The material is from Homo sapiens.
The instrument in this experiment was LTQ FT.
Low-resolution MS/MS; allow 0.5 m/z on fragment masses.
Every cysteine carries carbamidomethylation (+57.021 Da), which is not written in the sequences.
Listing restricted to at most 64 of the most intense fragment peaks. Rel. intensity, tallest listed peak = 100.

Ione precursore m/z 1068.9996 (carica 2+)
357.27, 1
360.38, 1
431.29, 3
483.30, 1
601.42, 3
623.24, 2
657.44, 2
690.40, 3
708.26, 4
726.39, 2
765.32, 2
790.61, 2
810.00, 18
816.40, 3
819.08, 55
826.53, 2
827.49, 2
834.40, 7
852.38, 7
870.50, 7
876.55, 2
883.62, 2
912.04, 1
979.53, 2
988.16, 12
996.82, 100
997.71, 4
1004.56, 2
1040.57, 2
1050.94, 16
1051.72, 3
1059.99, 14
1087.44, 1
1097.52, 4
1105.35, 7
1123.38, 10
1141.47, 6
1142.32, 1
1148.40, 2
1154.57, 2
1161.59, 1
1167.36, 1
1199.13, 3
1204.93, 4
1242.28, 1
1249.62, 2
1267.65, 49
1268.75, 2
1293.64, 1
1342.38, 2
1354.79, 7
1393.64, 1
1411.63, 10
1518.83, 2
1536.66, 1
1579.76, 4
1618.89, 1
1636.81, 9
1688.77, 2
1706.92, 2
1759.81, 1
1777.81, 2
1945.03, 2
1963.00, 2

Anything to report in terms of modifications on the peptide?
Yes. The peptide carries the following: oxidation on P3, oxidation on P8, oxidation on P12 and oxidation on P15.

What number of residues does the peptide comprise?
24 residues.

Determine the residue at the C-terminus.
Arginine, i.e. R.

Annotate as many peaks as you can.
y4 431.29
y6 601.42
y17(2+) 790.61
y18-18(2+) 810.00
y18(2+) 819.08
y8 826.53
b11-18 852.38
b11 870.50
y19(2+) 876.55
y10-17 979.53
y22-18(2+) 988.16
y22(2+) 996.82
p-18(2+) 1059.99
y11 1097.52
b14-18 1123.38
b14 1141.47
b14 isotope 1142.32
y12 1154.57
y13-18 1249.62
y13 1267.65
y13 isotope 1268.75
b18 1536.66
y17 1579.76
y18 1636.81
b20-18 1688.77
b21-18 1759.81
b21 1777.81

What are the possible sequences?
GSP[Oxidation]GADGP[Oxidation]AGAP[Oxidation]GTP[Oxidation]GPQGIAGQR (high)

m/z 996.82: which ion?
The signal at m/z 996.82 is annotated y22(2+): the last 22 residues (PGADGPAGAPGTPGPQGIAGQR), charge 2+.